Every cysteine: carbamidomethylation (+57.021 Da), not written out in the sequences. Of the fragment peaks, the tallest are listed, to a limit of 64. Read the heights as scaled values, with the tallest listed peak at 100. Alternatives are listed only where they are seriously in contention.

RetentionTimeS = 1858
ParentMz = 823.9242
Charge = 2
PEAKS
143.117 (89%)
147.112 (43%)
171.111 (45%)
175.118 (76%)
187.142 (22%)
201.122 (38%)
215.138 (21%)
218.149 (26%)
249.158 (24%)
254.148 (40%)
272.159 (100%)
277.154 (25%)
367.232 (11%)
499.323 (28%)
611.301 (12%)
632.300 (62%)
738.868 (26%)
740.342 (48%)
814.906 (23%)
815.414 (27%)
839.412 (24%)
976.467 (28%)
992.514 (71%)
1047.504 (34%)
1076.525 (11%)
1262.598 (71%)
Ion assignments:
a2+	143.117
y1+	147.112
b2+	171.111
int(IT-CO)	187.142
y2-NH3+	201.122
int(IT)	215.138
y2+	218.149
b3-H2O+	254.148
b3+	272.159
b4-H2O+	367.232
y5+	611.301
y13++	738.868
y6+	740.342
precursor-H2O++	814.906
precursor-H2O++ 13C	815.414
y7+	839.412
y8+	976.467
y9+	1047.504
y11+	1262.598
Call: GITINTAHVEYETAK (prob. 0.99)
Elemental formula: C72H115N19O25; Theoretical neutral mass: 1645.8312 Da; Precursor mass error: +1.6 ppm; Intensity explained: 71%; Backbone bonds with an ion: 10 of 14

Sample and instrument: Conditions of this sample: organism: Homo sapiens; material: dental calculus (ancient). Proteolytic enzyme: trypsin. The spectra were recorded on Q Exactive HF.